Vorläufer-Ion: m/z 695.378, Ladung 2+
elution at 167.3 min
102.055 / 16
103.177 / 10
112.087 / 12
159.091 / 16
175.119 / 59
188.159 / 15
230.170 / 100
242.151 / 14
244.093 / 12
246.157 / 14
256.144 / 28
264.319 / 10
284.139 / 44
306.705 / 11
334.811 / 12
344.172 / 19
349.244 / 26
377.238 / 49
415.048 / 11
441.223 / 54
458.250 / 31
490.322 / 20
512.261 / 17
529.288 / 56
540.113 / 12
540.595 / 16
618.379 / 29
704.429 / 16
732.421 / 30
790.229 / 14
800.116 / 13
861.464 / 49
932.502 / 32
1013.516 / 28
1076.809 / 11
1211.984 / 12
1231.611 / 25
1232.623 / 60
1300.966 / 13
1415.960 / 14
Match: [+229.1629]-FLQNEAPWR (99%)
Elemental formula: C62[13C]4H97N16[15N]O16 | Calculated mass: 1388.7404 Da | Share of listed intensity explained: 74% | Backbone bonds with an ion: 7 of 8 | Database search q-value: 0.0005 | Protein match: NADH dehydrogenase [ubiquinone] 1 beta subcomplex subunit 6 (NDUFB6, G1SN66) | Position in protein: 50-58 | Organism: Oryctolagus cuniculus | Neutral mass: 1388.741 Da | Order not shown by the fragments: P7-W8
Annotated peaks: 230.170 = tag ion, 175.119 = y1, 529.288 = y4, 441.223 = y3-NH3, 861.464 = b5, 377.238 = b1, 284.139 = internal PW, 932.502 = b6, 458.250 = y3, 732.421 = b4, 618.379 = b3, 256.144 = internal PW-CO, 1013.516 = y8, 349.244 = a1, 490.322 = b2, 344.172 = y2-NH3, 512.261 = y4-NH3, 102.055 = immonium E, 159.091 = immonium W, 704.429 = a4, 242.151 = internal LQ, 112.087 = immonium R-NH3, 244.093 = internal NE

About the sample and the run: The sample derives from Oryctolagus cuniculus. LV myocardium lysed in SDC/urea, TCEP/MMTS, acetone precipitation, Lys-C/trypsin digestion, TMT 10-plex labelling and pooling, high-pH reversed-phase fractionation, microflow (HALO C18, 1 mm) or nanoflow LC on Q Exactive Plus, positive mode MS2. Recorded for this sample: strain: New Zealand White; material: left ventricular myocardium; tmt channels: daunorubicin-treated and saline control, 3 animals each. The digestion used trypsin. Spectra were acquired by HCD fragmentation.